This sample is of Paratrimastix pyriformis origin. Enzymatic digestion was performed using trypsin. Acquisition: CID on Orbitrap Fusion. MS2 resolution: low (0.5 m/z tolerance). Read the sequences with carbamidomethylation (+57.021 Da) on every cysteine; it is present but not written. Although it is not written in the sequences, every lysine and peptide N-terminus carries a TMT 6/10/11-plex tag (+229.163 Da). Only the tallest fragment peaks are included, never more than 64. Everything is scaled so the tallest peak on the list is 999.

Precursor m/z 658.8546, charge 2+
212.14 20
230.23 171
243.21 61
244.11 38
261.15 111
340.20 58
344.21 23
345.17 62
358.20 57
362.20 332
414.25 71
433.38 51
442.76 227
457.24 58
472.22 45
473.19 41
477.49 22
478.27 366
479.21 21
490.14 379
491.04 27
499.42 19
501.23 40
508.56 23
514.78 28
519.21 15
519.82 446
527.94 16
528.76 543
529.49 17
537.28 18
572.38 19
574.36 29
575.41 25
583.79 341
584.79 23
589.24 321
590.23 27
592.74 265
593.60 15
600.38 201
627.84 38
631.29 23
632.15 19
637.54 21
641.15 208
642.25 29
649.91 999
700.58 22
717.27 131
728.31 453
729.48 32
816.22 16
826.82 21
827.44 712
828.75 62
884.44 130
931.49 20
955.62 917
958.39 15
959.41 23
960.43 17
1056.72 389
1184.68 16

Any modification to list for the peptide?
No.

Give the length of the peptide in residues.
11 residues in total.

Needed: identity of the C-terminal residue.
The residue is asparagine (N).

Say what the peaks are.
ion	m/z
y2	261.15
y3	362.20
y4	433.38
y5	490.14
y6	589.24
y7	717.27
y9	931.49
b3	501.23
b4	600.38
b5	728.31
b6	827.44
b7	884.44
b8	955.62
b9	1056.72
b10	1184.68
y2-H2O	243.21
y3-H2O	344.21
y3-NH3	345.17
y5-H2O	472.22
a2	358.20
parent-H2O²⁺	649.91
y5 M+1	491.04
y6 M+1	590.23
b5 M+1	729.48

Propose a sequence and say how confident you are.
GVDVQVGATQN - 0.99

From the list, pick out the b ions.
b3, b4, b5, b6, b7, b8, b9 and b10.